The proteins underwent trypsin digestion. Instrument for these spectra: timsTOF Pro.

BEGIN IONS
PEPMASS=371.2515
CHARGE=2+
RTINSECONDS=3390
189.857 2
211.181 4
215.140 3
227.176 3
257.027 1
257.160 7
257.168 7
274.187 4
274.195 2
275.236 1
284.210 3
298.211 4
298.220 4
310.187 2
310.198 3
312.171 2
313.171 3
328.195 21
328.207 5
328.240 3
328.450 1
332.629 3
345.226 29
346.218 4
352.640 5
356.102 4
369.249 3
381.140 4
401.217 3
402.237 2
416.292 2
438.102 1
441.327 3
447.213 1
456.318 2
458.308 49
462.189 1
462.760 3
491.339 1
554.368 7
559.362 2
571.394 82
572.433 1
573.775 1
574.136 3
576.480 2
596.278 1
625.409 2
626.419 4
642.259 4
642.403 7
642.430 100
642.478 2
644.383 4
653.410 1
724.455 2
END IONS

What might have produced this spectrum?
VALLAVR - 99%

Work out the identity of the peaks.
m/z 274.187: y2
m/z 345.226: y3
m/z 458.308: y4
m/z 571.394: y5
m/z 642.430: y6
m/z 257.160: y2-NH3
m/z 328.195: y3-NH3
m/z 554.368: y5-NH3
m/z 625.409: y6-NH3
m/z 227.176: int(LL)
m/z 298.211: int(ALL)
m/z 369.249: int(ALLA)

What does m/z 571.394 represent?
m/z 571.394, ion y5, the last 5 residues (LLAVR), charge 1+.

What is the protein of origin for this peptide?
Eukaryotic translation initiation factor 3 subunit C (nip1, O14164), residues 376 to 382.

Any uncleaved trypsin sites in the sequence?
Zero missed sites.

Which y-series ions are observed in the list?
y2, y3, y4, y5 and y6.